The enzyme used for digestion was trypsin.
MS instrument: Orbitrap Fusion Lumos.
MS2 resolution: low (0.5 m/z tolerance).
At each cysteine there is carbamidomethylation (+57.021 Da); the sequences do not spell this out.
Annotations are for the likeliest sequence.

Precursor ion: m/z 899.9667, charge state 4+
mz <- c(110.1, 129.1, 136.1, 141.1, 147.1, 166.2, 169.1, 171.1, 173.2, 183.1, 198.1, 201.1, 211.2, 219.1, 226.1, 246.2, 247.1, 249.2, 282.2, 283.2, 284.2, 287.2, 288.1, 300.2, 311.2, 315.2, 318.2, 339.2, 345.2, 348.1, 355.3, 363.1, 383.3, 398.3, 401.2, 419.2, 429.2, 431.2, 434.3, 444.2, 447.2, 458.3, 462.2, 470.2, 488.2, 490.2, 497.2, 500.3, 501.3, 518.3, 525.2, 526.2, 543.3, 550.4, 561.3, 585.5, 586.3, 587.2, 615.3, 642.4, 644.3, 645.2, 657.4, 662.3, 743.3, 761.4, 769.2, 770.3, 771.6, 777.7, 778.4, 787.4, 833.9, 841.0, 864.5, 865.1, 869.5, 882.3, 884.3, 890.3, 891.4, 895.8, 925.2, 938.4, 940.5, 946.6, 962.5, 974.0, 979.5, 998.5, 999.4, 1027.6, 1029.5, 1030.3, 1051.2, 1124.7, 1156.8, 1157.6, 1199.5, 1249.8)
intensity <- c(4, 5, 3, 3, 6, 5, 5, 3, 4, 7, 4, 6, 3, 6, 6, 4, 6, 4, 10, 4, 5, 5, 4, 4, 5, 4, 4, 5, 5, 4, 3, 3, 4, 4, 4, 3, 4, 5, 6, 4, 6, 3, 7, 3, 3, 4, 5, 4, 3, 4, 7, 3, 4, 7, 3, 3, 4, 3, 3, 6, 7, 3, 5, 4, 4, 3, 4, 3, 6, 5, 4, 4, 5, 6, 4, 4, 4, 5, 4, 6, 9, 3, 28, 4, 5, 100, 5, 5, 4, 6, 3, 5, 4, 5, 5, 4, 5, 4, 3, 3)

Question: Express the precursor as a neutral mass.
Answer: 3595.838 Da, calculated as (m/z − 1.00728) × 4.

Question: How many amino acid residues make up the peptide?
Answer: The peptide has 35 residues.

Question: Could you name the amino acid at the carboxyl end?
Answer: Lysine, i.e. K.

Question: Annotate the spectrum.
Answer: 147.1 -> y1; 246.2 -> y2; 431.2 -> y4; 891.4 -> y8; 962.5 -> y9; 946.6 -> y27^3; 201.1 -> b2; 447.2 -> b4; 518.3 -> b5; 662.3 -> b7; 129.1 -> y1-H2O; 183.1 -> b2-H2O; 282.2 -> b3-H2O; 429.2 -> b4-H2O; 500.3 -> b5-H2O; 644.3 -> b7-H2O; 743.3 -> b8-H2O; 110.1 -> imm H; 645.2 -> b7-H2O iso1

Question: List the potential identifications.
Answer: VTVM[Oxidation]ASGVPAGLGEPVFDRLDADIAHALM[Oxidation]SINAVK (prob. 99%)

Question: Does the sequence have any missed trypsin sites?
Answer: The sequence shows 1: after R19.